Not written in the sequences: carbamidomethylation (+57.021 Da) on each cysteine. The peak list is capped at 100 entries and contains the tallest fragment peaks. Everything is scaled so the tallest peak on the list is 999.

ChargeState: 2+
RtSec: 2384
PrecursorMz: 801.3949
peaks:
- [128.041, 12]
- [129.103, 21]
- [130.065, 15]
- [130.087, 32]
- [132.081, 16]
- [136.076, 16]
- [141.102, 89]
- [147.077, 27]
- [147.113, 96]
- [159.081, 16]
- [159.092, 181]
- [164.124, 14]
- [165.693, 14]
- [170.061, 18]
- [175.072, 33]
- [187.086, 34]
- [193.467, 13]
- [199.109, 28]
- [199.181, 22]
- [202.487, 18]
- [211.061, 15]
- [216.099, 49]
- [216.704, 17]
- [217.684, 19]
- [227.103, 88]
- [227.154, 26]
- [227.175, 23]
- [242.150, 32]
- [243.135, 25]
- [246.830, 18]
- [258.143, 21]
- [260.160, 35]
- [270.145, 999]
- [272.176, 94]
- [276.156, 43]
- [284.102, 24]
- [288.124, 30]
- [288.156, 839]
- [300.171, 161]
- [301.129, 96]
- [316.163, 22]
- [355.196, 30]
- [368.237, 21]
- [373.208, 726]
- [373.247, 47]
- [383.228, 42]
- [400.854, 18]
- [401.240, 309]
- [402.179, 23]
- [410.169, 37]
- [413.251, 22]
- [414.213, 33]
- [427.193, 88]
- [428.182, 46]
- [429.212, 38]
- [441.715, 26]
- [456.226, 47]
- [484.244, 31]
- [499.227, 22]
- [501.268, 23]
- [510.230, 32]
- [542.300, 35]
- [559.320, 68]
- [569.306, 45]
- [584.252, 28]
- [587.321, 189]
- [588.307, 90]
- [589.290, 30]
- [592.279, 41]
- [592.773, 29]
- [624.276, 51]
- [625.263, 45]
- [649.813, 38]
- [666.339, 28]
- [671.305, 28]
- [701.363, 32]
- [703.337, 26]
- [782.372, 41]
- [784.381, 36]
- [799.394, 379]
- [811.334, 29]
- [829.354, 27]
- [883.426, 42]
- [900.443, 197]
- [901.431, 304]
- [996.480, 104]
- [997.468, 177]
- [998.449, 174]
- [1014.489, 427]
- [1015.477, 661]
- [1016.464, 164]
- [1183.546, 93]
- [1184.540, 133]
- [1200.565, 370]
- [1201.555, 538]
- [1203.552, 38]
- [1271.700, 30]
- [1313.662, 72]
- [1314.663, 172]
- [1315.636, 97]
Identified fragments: 270.15 [b3-H2O], 288.16 [b3], 373.21 [y3], 1014.49 [y9], 799.39 [y7], 1200.57 [y10], 401.24 [b4], 900.44 [y8], 587.32 [b5], 159.09 [imm(W)], 997.47 [y9-NH3], 1314.66 [y11+i], 300.17 [int. LW], 1184.54 [y10-NH3+i], 996.48 [b9-NH3], 147.11 [y1], 301.13 [int. WN], 272.18 [int. LW-CO], 1183.55 [y10-NH3], 427.19 [int. NTPN], 227.10 [int. PE], 1313.66 [y11], 216.10 [int. NT], 373.25 [a4], 569.31 [b5-H2O], 276.16 [y2], 383.23 [b4-H2O], 782.37 [y7-NH3], 592.28 [y10-NH3^2], 260.16 [a3], 414.21 [int. LWN], 175.07 [b2], 130.09 [y1-NH3], 701.36 [b6], 484.24 [y4-NH3], 355.20 [y3-H2O], 199.11 [int. TP], 147.08 [a2], 501.27 [y4], 402.18 [int. WNT], 227.18 [int. IL], 199.18 [int. IL-CO], 499.23 [int. WNTP], 258.14 [y2-H2O], 129.10 [y1-H2O]
Peptide matches:
1. SSILWNTPNSQPEK isolated at M+1 - leaning
2. SSILWN(deam)TPNSQPEK - doubtful
3. SSILWNTPN(deam)SQPEK - doubtful
Protein match: Zinc finger and BTB domain-containing protein 44 (ZBTB44, Q8NCP5) | Protein's organism: Homo sapiens

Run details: Source species: Homo sapiens. Cleaved with trypsin. Fragmentation = HCD.